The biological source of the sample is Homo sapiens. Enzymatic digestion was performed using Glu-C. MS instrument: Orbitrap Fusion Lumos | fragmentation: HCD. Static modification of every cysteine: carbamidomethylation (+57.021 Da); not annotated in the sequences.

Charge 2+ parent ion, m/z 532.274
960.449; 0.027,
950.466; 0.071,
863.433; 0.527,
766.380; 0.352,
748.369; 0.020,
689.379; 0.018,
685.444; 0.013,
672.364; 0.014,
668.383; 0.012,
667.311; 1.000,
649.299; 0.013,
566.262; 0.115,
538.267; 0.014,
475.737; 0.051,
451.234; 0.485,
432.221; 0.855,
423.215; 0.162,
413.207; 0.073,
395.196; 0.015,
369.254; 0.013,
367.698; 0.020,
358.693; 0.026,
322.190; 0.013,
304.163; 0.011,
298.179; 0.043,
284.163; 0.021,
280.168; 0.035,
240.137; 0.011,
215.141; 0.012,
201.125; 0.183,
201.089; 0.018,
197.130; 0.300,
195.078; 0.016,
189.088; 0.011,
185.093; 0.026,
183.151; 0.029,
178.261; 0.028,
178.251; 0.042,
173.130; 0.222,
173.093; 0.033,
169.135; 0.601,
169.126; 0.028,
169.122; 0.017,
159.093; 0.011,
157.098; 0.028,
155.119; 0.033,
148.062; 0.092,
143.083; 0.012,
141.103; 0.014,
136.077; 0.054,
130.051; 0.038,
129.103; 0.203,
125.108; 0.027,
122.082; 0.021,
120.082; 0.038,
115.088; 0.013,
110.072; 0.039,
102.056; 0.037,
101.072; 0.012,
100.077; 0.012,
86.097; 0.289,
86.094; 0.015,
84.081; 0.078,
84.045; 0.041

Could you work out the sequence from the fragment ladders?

Converting the precursor at m/z 532.274 (2+) to neutral mass gives 1062.533 Da.

Take water plus a proton (19.018) as the start and read the y series from the C-terminus:
y1 148.062: +129.044 = E
y2 304.163: +156.101 = R
y3 451.234: +147.071 = F
y4 566.262: +115.028 = D
y5 667.311: +101.049 = T
y6 766.380: +99.069 = V
y7 863.433: +97.053 = P
y8 950.466: +87.033 = S
The last y ion falls 113.07 short of MH+, which corresponds to L/I

The b series goes from the N-terminus, and its starting value is a proton (1.007):
b2 201.125: +200.118 = tentatively L/I + S, or T + V, order unknown
b3 298.179: +97.054 = P

We match the spectrum to LSPVTDFRE, calculated mass 1062.535 Da. The mass differences alone cannot distinguish L from I.

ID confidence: confident, 99%
Peak annotations: y5 at 667.311; y7(2+) at 432.221; internal-PV-CO at 169.135; y7 at 863.433; y3 at 451.234; y6 at 766.380; internal-PV at 197.130; imm. L/I at 86.097; a2 at 173.130; b2 at 201.125; y7-H2O(2+) at 423.215; y4 at 566.262; y1 at 148.062; internal-PVTD at 413.207; y8 at 950.466; y8(2+) at 475.737; b3 at 298.179; imm. E-H2O at 84.045; imm. F at 120.082; y1-H2O at 130.051; imm. E at 102.056; b3-H2O at 280.168; internal-SP-CO at 157.098; internal-SP at 185.093; internal-SPV at 284.163; y6-H2O at 748.369; y5-H2O at 649.299; y2 at 304.163